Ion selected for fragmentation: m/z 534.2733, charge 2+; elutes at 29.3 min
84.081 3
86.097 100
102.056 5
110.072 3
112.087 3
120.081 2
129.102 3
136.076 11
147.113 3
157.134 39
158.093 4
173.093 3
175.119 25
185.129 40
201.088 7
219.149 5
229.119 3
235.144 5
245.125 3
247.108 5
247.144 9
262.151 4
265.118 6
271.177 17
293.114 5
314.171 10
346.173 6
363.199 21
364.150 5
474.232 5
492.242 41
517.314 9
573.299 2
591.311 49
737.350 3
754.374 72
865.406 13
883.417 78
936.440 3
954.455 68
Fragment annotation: Imm-L/I at 86.097, Imm-E at 102.056, Imm-R-NH3 at 112.087, Imm-Y at 136.076, a2 at 157.134, y1-NH3 at 158.093, internal AE-CO at 173.093, y1 at 175.119, b2 at 185.129, internal AE at 201.088, internal VE at 229.119, y2-NH3 at 245.125, y2 at 262.151, internal EY-CO at 265.118, internal EY at 293.114, b3 at 314.171, y3-NH3 at 346.173, y3 at 363.199, internal AEY at 364.150, y4-H2O at 474.232, y4 at 492.242, y5-H2O at 573.299, y5 at 591.311, y6-NH3 at 737.350, y6 at 754.374, y7-H2O at 865.406, y7 at 883.417, y8-H2O at 936.440, y8 at 954.455
First choice: IAEYVETSR
Estimated confidence: very high
Lower-ranked matches: -
PTMs: none; Mass error: +2.4 ppm; Share of listed intensity explained: 91%; Protein match: Ribonuclease Z (rnz, A0AAE6IW99); Neutral mass: 1066.532 Da

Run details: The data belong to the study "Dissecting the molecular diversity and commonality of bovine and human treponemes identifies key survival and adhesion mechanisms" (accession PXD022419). Recorded for this sample: organism: Treponema phagedenis; material: cell pellet. For digestion, trypsin was used. The peptides were measured on Q Exactive.